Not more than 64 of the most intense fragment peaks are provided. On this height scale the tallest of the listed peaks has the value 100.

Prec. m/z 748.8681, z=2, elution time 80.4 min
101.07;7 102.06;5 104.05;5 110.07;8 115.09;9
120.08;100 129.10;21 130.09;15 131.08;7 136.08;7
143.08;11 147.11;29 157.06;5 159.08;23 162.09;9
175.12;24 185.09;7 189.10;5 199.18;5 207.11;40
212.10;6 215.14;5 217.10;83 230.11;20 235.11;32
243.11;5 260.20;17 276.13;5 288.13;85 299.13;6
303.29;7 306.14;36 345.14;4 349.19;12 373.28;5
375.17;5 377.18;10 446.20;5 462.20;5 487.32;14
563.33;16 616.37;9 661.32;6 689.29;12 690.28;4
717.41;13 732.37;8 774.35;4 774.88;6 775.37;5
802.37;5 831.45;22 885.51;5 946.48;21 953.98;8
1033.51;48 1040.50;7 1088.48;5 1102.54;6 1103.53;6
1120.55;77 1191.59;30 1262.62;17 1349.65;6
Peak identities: 147.11 [y1] | 260.20 [y2] | 373.28 [y3] | 487.32 [y4] | 616.37 [y5] | 717.41 [y6] | 831.45 [y7] | 946.48 [y8] | 1033.51 [y9] | 1120.55 [y10] | 1191.59 [y11] | 1262.62 [y12] | 1349.65 [y13] | 235.11 [b2] | 306.14 [b3] | 377.18 [b4] | 129.10 [y1-H2O] | 130.09 [y1-NH3] | 1102.54 [y10-H2O] | 1103.53 [y10-NH3] | 217.10 [b2-H2O] | 288.13 [b3-H2O] | 446.20 [b5-H2O] | 207.11 [a2] | 349.19 [a4] | 115.09 [internal AA-CO] | 131.08 [internal SA-CO] | 143.08 [internal AA] | 159.08 [internal SA] | 212.10 [internal SAA-H2O] | 230.11 [internal SAA] | 345.14 [internal NTE] | 102.06 [E immonium] | 120.08 [F immonium]
Peptide matches:
* FSAASSDNTENLIK - firm, 99%
Modifications: none; Molecular formula: C63H101N17O25; Theoretical neutral mass: 1495.7155 Da; Mass error: +4.1 ppm; Share of listed intensity explained: 80%; Bond coverage: 13 of 13; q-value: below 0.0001; Protein match: Phosphatidylinositol 3-kinase regulatory subunit alpha (PIK3R1, P27986); Organism: Homo sapiens; Observed mass: 1495.722 Da; Order taken from the database: none

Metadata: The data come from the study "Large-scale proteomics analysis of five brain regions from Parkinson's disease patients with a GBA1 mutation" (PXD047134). Taxon: Homo sapiens. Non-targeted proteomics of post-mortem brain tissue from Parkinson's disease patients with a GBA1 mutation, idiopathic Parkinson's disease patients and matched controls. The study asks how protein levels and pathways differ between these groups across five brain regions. Conditions of this sample: material: brain tissue; clinical group: idiopathic Parkinson's disease. Peptides were generated by digestion with trypsin. Precursors were fragmented using HCD; instrument: Q Exactive HF.